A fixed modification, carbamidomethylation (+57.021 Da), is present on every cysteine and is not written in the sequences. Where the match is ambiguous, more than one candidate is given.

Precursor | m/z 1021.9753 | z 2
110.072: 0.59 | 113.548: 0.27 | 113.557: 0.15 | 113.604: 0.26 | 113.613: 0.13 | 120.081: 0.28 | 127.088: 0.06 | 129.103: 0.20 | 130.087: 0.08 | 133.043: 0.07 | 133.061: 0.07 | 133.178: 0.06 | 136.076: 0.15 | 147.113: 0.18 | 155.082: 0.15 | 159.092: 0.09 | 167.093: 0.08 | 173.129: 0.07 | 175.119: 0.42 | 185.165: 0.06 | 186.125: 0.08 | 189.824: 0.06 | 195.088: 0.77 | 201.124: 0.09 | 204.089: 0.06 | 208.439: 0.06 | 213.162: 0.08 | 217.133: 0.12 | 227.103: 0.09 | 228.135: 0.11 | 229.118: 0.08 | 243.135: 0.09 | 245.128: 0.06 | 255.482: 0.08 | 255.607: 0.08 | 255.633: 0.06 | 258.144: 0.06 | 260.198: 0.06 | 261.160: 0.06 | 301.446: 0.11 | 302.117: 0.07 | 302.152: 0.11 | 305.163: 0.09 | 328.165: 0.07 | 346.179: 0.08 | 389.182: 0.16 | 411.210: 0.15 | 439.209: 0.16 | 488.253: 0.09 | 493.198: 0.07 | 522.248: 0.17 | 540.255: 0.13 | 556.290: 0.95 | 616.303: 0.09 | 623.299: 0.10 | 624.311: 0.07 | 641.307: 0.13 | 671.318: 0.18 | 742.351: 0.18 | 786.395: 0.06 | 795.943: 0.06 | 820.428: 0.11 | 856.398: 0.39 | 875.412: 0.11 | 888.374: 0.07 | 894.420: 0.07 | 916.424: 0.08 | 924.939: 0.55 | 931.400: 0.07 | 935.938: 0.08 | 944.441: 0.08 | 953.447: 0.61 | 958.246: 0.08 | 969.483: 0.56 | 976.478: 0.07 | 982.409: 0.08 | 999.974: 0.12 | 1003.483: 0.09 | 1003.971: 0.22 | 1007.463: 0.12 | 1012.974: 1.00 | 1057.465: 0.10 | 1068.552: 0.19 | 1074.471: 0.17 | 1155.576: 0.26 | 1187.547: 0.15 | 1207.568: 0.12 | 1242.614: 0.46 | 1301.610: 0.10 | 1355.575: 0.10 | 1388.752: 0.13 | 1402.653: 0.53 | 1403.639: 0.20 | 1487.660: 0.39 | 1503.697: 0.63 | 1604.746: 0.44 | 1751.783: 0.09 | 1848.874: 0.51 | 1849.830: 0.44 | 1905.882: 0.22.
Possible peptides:
#1 HGPFTTCSSVLNADSFFR (confidence 0.99)
Modifications: only the fixed ones
Elemental formula: C90H131N25O28S
Monoisotopic mass: 2041.9316 Da
Precursor mass error: +2.2 ppm
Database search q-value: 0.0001
Protein: MAM and LDL-receptor class A domain-containing protein 1 isoform X1 (wu:fb63a08, A0AC58HW96)
Position in protein: 413-430
Organism: Danio rerio
Ion assignments: 110.072 imm(H) | 120.081 imm(F) | 127.088 int. GP-CO | 133.043 imm(C(cam)) | 155.082 int. GP | 167.093 a2+ | 175.119 y1+ | 185.165 int. VL-CO | 195.088 b2+ | 213.162 int. VL | 217.133 int. PF-CO | 228.135 int. LN | 245.128 int. PF | 302.152 int. GPF | 305.163 y2-NH3+ | 328.165 int. PFT-H2O | 346.179 int. PFT | 439.209 b4+ | 522.248 b5-H2O+ | 540.255 b5+ | 556.290 y4+ | 623.299 b6-H2O+ | 641.307 b6+ | 671.318 y5+ | 742.351 y6+ | 856.398 y7+ | 888.374 b8+ | 916.424 y16-NH3++ | 924.939 y16++ | 944.441 y17-H2O++ | 953.447 y17++ | 969.483 y8+ | 1012.974 precursor-H2O++ | 1068.552 y9+ | 1074.471 b10+ | 1155.576 y10+ | 1187.547 b11+ | 1242.614 y11+ | 1301.610 b12+ | 1402.653 y12+ | 1487.660 b14+ | 1503.697 y13+ | 1604.746 y14+ | 1848.874 y16+ | 1905.882 y17+

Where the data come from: The sample derives from Danio rerio. The peptides result from digestion with trypsin. Instrument and fragmentation method: Q Exactive HF, HCD.